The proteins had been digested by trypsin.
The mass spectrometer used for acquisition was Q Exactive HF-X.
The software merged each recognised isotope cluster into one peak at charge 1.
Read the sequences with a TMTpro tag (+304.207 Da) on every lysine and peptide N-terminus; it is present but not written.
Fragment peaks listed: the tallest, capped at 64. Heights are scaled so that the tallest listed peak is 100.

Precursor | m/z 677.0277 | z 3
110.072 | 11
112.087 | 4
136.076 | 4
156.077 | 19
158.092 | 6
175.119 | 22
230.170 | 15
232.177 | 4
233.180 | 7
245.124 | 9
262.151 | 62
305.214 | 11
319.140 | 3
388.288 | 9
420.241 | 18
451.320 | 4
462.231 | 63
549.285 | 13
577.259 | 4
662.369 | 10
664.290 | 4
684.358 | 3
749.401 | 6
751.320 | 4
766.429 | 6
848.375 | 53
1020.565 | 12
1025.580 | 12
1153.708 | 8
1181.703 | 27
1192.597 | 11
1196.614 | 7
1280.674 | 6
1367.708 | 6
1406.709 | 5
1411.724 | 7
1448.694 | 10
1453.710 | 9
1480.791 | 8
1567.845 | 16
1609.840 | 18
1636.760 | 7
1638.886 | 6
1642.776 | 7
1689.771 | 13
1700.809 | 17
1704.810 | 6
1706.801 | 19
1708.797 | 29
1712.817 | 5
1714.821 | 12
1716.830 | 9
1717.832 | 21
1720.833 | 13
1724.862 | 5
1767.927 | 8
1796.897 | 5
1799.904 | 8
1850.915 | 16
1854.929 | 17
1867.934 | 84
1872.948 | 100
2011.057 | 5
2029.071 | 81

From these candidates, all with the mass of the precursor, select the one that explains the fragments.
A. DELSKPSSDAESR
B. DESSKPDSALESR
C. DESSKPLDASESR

Final answer: A, DELSKPSSDAESR.

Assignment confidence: 99%
Ion assignments:
m/z 112.087: imm. R-NH3
m/z 158.092: y1-NH3
m/z 175.119: y1
m/z 245.124: y2-NH3
m/z 262.151: y2
m/z 305.214: intact tag
m/z 420.241: b1
m/z 462.231: y4
m/z 549.285: b2
m/z 577.259: y5
m/z 662.369: b3
m/z 664.290: y6
m/z 684.358: y10(2+)
m/z 749.401: b4
m/z 751.320: y7
m/z 848.375: y8
m/z 1153.708: a5
m/z 1181.703: b5
m/z 1280.674: y9
m/z 1367.708: y10
m/z 1480.791: y11
m/z 1567.845: b9
m/z 1609.840: y12
m/z 1638.886: b10
m/z 1767.927: b11
m/z 2029.071: precursor